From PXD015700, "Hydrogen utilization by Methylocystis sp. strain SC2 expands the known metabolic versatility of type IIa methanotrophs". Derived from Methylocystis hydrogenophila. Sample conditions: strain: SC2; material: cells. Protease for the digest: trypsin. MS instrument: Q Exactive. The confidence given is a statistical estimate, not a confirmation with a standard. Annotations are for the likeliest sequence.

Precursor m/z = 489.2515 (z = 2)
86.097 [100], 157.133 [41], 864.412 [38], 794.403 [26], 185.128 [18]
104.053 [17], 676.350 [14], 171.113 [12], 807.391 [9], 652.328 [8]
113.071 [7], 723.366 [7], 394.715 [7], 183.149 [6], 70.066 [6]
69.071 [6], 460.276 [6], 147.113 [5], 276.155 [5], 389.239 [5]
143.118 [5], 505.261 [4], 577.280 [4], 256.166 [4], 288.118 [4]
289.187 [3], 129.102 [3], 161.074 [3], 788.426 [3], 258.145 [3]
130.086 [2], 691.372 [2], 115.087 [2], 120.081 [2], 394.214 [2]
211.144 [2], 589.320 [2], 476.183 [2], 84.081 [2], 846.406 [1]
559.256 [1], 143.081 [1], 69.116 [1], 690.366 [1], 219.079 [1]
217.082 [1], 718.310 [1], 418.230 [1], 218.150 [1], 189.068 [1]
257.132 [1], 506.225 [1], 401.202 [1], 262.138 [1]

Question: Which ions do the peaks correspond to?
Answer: 147.113 y(1) +K; 276.155 y(2) +E; 389.239 y(3) +L; 460.276 y(4) +A; 589.320 y(5) +E; 676.350 y(6) +S; 807.391 y(7) +M; 864.412 y(8) +G; 171.113 b(2) +IG; 129.102 y(1)-H2O; 130.086 y(1)-NH3; 258.145 y(2)-H2O; 846.406 y(8)-H2O; 143.118 a(2); 161.074 internal GM-CO; 189.068 internal GM; 217.082 internal SE; 219.079 internal MS; 288.118 internal SEA; 401.202 internal SEAL; 84.081 Imm-K-NH3; 86.097 Imm-L/I; 104.053 Imm-M

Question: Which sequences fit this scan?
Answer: IGMSEALEK
Certainty: near certain, 99%
Likely also present: AIAAFSEAAK/2 at m/z 489.77, with 185.128 b(2); 218.150 y(2); 256.166 b(3); 289.187 y(3); 418.230 y(4); 505.261 y(5); 652.328 y(6); 723.366 y(7); 794.403 y(8)